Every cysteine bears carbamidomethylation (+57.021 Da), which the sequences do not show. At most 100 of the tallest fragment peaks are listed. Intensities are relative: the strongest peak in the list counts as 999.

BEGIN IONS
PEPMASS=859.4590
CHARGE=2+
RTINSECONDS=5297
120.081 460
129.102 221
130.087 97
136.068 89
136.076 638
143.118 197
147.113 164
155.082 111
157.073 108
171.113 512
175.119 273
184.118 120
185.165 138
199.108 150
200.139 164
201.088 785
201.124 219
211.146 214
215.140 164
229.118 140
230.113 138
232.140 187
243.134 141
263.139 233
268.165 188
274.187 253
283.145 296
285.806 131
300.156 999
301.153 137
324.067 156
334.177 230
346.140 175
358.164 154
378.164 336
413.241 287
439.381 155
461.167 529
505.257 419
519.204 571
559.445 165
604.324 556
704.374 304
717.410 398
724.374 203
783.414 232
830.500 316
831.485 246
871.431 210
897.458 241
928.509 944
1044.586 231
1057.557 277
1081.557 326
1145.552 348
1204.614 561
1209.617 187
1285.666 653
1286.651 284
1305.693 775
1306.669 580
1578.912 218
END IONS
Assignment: AEVITCDVLLVCIGR
Estimated probability: 99%
Modifications: only the fixed ones
Chemical formula: C73H128N20O23S2
Explained intensity: 26%
Source protein: Dihydrolipoyl dehydrogenase, mitochondrial (Dld, O08749)
Position in protein: 301-315
Protein's organism: Mus musculus
Measured neutral mass: 1716.903 Da
Assignments: 175.119 -> y1 | 201.088 -> b2 | 232.140 -> y2 | 300.156 -> b3 | 413.241 -> b4 | 505.257 -> y4 | 604.324 -> y5 | 717.410 -> y6 | 830.500 -> y7 | 1044.586 -> y9 | 1204.614 -> y10

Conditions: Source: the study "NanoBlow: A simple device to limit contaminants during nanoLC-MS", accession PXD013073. Source species: Mus musculus. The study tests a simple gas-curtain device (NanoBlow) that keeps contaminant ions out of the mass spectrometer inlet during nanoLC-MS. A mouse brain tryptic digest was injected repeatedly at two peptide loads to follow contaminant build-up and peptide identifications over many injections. The sample: material: brain tryptic digest; dose: 100 ng peptide injected. The enzyme used for digestion was trypsin. The peptide ions were fragmented by HCD; the mass spectrometer was Q Exactive.